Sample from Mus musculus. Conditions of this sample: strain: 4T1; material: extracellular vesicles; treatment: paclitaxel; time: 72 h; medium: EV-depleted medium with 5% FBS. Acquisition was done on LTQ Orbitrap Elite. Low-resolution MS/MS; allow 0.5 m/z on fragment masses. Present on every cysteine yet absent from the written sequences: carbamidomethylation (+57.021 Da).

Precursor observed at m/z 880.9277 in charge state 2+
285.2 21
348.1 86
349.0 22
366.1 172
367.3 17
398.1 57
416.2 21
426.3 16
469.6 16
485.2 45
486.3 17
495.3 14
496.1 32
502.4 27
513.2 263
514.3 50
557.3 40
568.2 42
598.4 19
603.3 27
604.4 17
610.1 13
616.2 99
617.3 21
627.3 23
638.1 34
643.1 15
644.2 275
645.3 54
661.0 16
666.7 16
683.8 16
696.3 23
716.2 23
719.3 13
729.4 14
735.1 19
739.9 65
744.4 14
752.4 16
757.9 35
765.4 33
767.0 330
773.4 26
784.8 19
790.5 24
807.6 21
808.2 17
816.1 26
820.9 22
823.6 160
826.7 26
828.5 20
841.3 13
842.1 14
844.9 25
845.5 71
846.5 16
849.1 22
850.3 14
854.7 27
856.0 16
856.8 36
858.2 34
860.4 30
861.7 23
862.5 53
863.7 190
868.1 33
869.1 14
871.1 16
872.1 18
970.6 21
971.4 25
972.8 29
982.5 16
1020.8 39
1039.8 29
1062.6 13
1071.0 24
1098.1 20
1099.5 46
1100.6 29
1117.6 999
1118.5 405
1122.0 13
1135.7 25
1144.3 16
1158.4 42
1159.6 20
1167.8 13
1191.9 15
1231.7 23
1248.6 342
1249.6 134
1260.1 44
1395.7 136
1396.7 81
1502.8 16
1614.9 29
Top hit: DIHFMPCSGLTGANLK
ID confidence: possible, 50%
Other possibilities: DIHFMPCSGLTGANIK [possible, 50%]
Leucine and isoleucine cannot be told apart here.
Measured neutral mass: 1759.841 Da
Identified fragments under the best match: y5 = 502.4, y6 = 603.3, y8 = 773.4, y9 = 860.4, y11 = 1117.6, y12 = 1248.6, y13 = 1395.7, y14++ = 767.0, y15++ = 823.6, b3 = 366.1, b4 = 513.2, b5 = 644.2, b10 = 1158.4, y11-H2O = 1099.5, b3-H2O = 348.1, a5 = 616.2, b3 isotope = 367.3, b4 isotope = 514.3, b5 isotope = 645.3, y11-H2O isotope = 1100.6, y11 isotope = 1118.5, b10 isotope = 1159.6, y12 isotope = 1249.6, y13 isotope = 1396.7